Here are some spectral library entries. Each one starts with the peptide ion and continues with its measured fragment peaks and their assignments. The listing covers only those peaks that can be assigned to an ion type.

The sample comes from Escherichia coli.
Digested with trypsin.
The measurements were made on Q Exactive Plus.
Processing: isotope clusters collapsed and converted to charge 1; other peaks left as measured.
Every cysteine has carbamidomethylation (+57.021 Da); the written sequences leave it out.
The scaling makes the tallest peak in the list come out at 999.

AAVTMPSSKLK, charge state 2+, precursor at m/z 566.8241
129.1025 153 y1-18
143.0814 95 b2
147.1131 101 y1
242.1505 65 b3
325.1866 92 b4-18
659.4071 999 y6
790.4343 79 y7
891.4934 503 y8
Confidence in the match: confident